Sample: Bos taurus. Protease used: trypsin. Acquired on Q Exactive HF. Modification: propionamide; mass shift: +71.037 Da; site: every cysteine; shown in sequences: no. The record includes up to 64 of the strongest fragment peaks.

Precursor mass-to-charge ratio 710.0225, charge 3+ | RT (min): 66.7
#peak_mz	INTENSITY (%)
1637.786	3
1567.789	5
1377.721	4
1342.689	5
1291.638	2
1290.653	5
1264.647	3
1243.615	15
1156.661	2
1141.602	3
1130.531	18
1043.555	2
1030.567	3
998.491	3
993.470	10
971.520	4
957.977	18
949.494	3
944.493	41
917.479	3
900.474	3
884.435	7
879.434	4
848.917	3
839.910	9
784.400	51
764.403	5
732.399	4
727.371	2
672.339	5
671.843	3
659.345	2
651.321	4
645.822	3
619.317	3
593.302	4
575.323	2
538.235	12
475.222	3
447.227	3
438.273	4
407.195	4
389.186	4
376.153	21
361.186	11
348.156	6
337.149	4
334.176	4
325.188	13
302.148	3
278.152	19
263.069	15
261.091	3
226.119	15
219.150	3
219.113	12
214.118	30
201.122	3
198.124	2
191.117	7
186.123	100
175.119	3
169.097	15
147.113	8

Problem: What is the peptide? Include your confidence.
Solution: NVFAEPQVLHNDLIMEMK
Match confidence: 0.99

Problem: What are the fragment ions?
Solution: y1 = 147.113 | a2 = 186.123 | int(FA-CO) = 191.117 | int(PQ-CO) = 198.124 | b2 = 214.118 | int(FA) = 219.113 | int(PQ) = 226.119 | int(ME) = 261.091 | y2 = 278.152 | int(PQV) = 325.188 | int(FAE) = 348.156 | b3 = 361.186 | y3-H2O = 389.186 | y3 = 407.195 | int(PQVL) = 438.273 | y4 = 538.235 | y5 = 651.321 | y11++ = 671.843 | y6 = 764.403 | y13++ = 784.400 | y14-H2O++ = 839.910 | y14++ = 848.917 | y7 = 879.434 | y15++ = 884.435 | y16++ = 957.977 | y8 = 993.470 | y17-H2O++ = 998.491 | y9 = 1130.531 | y10 = 1243.615 | y11 = 1342.689 | y13 = 1567.789